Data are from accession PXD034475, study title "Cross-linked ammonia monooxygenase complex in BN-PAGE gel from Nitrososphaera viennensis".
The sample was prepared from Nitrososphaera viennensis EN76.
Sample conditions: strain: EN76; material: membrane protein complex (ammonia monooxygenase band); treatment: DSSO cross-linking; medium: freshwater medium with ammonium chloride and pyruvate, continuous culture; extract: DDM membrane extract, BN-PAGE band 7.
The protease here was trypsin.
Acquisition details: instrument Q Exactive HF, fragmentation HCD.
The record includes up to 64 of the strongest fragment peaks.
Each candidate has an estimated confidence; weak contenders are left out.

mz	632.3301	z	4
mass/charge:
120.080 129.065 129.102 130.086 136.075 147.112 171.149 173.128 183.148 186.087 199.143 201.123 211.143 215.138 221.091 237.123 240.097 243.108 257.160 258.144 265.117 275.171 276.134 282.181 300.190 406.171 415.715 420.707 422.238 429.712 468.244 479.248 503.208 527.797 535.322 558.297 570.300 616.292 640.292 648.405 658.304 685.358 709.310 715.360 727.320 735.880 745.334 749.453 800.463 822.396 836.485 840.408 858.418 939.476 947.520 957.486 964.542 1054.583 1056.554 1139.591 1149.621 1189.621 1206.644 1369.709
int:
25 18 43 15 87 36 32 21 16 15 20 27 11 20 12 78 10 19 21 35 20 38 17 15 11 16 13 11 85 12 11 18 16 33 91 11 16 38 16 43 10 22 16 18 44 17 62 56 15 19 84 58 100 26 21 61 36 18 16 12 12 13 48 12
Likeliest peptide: ELKDGDSIVVTYGGQQSTILFQK
Assignment confidence: 99%
Modified residues: none; Formula: C112H180N28O38; Precursor mass error: -4.0 ppm; Intensity explained: 87%; Cleavages seen: 16 of 22; Taxon: Nitrososphaera viennensis; Precursor neutral mass: 2525.291 Da
Fragment matches:
* 120.08 = imm F
* 129.10 = y1-H2O
* 130.09 = y1-NH3
* 136.08 = imm Y
* 147.11 = y1
* 171.15 = VV-CO internal
* 173.13 = SI-CO internal
* 186.09 = GQ internal
* 199.14 = VV internal
* 201.12 = SI internal
* 215.14 = a2
* 221.09 = YG internal
* 237.12 = TY-CO internal
* 243.11 = GGQ internal
* 257.16 = y2-H2O
* 258.14 = y2-NH3
* 265.12 = TY internal
* 275.17 = y2
* 276.13 = FQ internal
* 282.18 = SIV-H2O internal
* 300.19 = SIV internal
* 406.17 = YGGQ internal
* 420.71 = b8-H2O 2+
* 422.24 = y3
* 429.71 = b8 2+
* 468.24 = b4-H2O
* 479.25 = b9 2+
* 535.32 = y4
* 570.30 = b11-H2O 2+
* 640.29 = b6-H2O
* 648.41 = y5
* 658.30 = b6
* 685.36 = y12 2+
* 727.32 = b7-H2O
* 735.88 = y13 2+
* 745.33 = b7
* 749.45 = y6
* 836.49 = y7
* 840.41 = b8-H2O
* 858.42 = b8
* 939.48 = b9-H2O
* 947.52 = y8-NH3
* 957.49 = b9
* 964.54 = y8
* 1056.55 = b10
* 1139.59 = b11-H2O
* 1149.62 = y10
* 1189.62 = y11-NH3
* 1206.64 = y11
* 1369.71 = y12